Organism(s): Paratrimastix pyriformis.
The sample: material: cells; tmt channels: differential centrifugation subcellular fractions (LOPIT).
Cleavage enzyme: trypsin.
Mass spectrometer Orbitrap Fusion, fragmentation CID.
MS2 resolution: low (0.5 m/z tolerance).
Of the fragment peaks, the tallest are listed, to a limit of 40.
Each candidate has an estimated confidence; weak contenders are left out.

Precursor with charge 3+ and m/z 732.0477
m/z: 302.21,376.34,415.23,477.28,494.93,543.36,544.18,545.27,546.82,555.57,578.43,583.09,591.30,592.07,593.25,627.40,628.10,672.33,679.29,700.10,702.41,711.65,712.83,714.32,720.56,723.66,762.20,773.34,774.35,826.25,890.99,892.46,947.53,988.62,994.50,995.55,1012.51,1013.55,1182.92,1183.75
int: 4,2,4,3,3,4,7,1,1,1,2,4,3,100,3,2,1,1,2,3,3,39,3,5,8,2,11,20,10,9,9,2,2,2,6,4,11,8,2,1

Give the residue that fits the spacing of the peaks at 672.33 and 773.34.
The gap comes to 101.01. The residue that fits is threonine (T), residue mass 101.05.

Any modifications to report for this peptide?
Yes, namely acetylation on the N-terminus and a TMT 6/10/11-plex tag on K18.

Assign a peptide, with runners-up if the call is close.
[+42.0106]-MQIEQTPAAPPPPDTTTK[+229.1629] - 0.99

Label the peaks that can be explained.
477.28 -> y2, 494.93 -> y7 2+, 543.36 -> y8 2+, 592.07 -> y9 2+, 627.40 -> y10 2+, 711.65 -> y12 2+, 762.20 -> y13 2+, 826.25 -> y14 2+, 302.21 -> b2, 415.23 -> b3, 544.18 -> b4, 672.33 -> b5, 773.34 -> b6, 1012.51 -> b9, 702.41 -> y12-H2O 2+, 994.50 -> b9-H2O, 545.27 -> b4 M+1, 774.35 -> b6 M+1, 995.55 -> b9-H2O M+1, 1013.55 -> b9 M+1

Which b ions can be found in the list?
b2, b3, b4, b5, b6 and b9.

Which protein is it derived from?
Serine/threonine-protein phosphatase PP1 isozyme 9 (PAPYR_125, A0ABQ8UUX6), residues 1 to 18.

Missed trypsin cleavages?
No.